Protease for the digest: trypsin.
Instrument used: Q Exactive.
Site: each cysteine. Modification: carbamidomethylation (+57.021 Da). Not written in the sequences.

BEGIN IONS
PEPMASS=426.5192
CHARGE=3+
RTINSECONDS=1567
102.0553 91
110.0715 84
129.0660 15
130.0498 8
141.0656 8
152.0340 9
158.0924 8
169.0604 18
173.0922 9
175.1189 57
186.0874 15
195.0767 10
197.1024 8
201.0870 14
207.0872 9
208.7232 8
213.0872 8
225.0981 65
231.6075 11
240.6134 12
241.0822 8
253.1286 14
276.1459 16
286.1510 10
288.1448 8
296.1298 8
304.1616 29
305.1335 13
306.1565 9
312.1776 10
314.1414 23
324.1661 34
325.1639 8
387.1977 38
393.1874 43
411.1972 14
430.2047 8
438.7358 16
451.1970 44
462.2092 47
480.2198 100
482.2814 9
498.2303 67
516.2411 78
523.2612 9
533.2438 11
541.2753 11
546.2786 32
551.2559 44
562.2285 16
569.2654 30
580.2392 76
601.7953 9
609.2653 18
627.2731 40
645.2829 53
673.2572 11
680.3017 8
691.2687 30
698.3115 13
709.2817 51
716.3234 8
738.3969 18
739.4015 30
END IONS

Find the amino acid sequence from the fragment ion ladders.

With a charge of 3+, the precursor at m/z 426.5192 amounts to 1276.536 Da as a neutral molecule.

Here is the y series, read from the C-terminus and starting from water plus a proton (19.018):
y1 175.1189: +156.1011 = R
y2 304.1616: +129.0427 = E
y3 451.1970: +147.0354 = M(+15.99)
y4 580.2392: +129.0422 = E
y5 709.2817: +129.0425 = E
Whole peptide (MH+) minus the last y ion: 568.26 = an open gap

b series, read from the N-terminus, beginning at a proton (1.007):
b2 225.0981: +224.0908 = possibly H + S
b3 324.1661: +99.0680 = V
b4 411.1972: +87.0311 = S
b5 498.2303: +87.0331 = S
b6 569.2654: +71.0351 = A
b7 698.3115: +129.0461 = E

These steps get as far as {224.0908}VSSAEEM(ox)ER, leaving the gaps open.

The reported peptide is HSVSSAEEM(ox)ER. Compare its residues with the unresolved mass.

224.0908 = HS (calculated 224.091)
Total: 1276.535 Da calculated, 1276.536 Da from the precursor.

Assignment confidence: near certain
Matched peaks: imm(E) (102.0553), imm(H) (110.0715), y1-NH3 (158.0924), AE-CO internal (173.0922), y1 (175.1189), a2 (197.1024), AE internal (201.0870), b2-H2O (207.0872), b2 (225.0981), b5-H2O++ (240.6134), y2-H2O (286.1510), y2 (304.1616), b3-H2O (306.1565), b3 (324.1661), y3-CH4SO (387.1977), b4-H2O (393.1874), b4 (411.1972), y3 (451.1970), b5-H2O (480.2198), b5 (498.2303), y4-CH4SO (516.2411), a6 (541.2753), b6-H2O (551.2559), y4-H2O (562.2285), b6 (569.2654), y4 (580.2392), y5-CH4SO (645.2829), b7-H2O (680.3017), y5-H2O (691.2687), b7 (698.3115), y5 (709.2817), y6-CH4SO (716.3234)